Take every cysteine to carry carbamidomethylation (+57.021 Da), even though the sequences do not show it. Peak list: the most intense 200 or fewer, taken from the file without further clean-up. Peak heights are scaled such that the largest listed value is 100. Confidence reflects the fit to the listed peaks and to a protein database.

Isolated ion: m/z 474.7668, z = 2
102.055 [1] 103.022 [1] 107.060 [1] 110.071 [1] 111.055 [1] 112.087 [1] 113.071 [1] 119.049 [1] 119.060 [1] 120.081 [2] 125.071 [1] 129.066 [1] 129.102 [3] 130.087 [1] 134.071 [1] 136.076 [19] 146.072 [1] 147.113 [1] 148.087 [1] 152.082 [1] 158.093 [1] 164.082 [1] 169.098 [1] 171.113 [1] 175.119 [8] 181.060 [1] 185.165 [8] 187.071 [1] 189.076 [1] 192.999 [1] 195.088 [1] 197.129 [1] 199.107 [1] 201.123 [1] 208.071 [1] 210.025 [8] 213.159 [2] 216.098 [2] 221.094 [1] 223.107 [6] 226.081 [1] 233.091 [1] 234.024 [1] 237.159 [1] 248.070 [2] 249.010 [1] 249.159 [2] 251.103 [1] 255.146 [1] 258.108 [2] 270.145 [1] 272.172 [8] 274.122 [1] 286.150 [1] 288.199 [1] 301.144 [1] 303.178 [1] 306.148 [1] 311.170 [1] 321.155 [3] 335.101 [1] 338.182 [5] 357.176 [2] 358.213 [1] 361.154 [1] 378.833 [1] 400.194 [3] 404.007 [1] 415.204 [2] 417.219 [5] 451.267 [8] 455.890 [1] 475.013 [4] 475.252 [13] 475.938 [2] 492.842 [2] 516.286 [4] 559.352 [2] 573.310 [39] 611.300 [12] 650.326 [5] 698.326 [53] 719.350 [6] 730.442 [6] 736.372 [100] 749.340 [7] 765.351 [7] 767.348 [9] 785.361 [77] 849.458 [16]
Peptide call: VLYGVNQR [very high]
Chemical formula: C42H69N13O12 | Calculated mass: 947.5189 Da | Share of listed intensity explained: 44% | Bond coverage: 7 of 7 | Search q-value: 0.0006
Fragment matches: 175.12 y(1) +R, 303.18 y(2) +Q, 417.22 y(3) +N, 516.29 y(4) +V, 573.31 y(5) +G, 736.37 y(6) +Y, 849.46 y(7) +L, 213.16 b(2) +VL, 158.09 y(1)-NH3, 286.15 y(2)-NH3, 400.19 y(3)-NH3, 719.35 y(6)-NH3, 358.21 b(3)-H2O, 185.17 a(2), 221.09 internal-YG, 112.09 immonium R-NH3, 136.08 immonium Y
Probably mixed in: YSSCLYR (2+), giving 251.10 b(2), 338.18 y(2), 451.27 y(3), 611.30 y(4), 698.33 y(5), 785.36 y(6)

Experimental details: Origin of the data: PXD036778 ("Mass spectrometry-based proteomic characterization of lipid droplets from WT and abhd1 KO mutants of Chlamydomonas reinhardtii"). Derived from Chlamydomonas reinhardtii. Sample conditions: material: isolated lipid droplets; treatment: nitrogen starvation; genotype: abhd1-2 knockout. Proteins were subjected to digestion with trypsin. The measurements were made on Q Exactive HF.